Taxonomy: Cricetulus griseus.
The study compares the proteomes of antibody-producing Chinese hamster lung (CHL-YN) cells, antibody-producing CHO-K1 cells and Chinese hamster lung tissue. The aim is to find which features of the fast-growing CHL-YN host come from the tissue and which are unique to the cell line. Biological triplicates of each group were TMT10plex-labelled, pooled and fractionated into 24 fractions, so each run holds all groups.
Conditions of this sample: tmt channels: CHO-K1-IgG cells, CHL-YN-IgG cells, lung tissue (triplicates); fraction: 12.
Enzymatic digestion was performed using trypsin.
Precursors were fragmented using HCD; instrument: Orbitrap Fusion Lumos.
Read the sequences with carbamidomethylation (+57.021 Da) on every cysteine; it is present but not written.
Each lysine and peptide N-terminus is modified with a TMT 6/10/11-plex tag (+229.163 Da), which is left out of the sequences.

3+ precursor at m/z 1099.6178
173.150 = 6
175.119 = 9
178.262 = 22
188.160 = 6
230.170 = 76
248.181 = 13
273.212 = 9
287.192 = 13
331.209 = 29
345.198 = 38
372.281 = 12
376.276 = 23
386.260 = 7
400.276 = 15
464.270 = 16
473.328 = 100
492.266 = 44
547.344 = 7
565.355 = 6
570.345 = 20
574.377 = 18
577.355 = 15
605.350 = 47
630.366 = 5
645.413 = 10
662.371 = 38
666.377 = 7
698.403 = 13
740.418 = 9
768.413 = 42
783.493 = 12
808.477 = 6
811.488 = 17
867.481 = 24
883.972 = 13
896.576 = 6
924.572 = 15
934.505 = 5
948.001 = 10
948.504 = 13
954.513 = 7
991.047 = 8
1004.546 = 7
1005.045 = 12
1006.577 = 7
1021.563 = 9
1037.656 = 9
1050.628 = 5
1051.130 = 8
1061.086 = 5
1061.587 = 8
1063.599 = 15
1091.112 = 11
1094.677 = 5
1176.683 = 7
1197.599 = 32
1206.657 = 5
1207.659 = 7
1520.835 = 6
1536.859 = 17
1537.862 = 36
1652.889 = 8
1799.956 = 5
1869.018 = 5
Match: DFIYVSQDPKDQLLLGPTYATPK
Estimated probability: 99%
PTMs: only the fixed ones
Molecular formula: C145[13C]12H245N30[15N]3O43
Precursor error: +0.1 ppm
Bond coverage: 18 of 22
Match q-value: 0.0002
Fragment matches: 376.276 (y_1), 473.328 (y_2), 574.377 (y_3), 645.413 (y_4), 808.477 (y_5), 1006.577 (y_7), 1063.599 (y_8), 1176.683 (y_9), 1050.628 (y_15++), 345.198 (b_1), 492.266 (b_2), 605.350 (b_3), 768.413 (b_4), 867.481 (b_5), 954.513 (b_6), 1197.599 (b_8), 883.972 (b_11++), 948.001 (b_12++), 1004.546 (b_13++), 1061.086 (b_14++), 464.270 (a_2), 577.355 (a_3), 740.418 (a_4), 570.345 (DPK internal), 698.403 (QDPK internal), 811.488 (PKDQL internal), 924.572 (PKDQLL internal), 230.170 (tag ion), 948.504 (b_12++ 13C), 1005.045 (b_13++ 13C), 1051.130 (y_15++ 13C), 1061.587 (b_14++ 13C)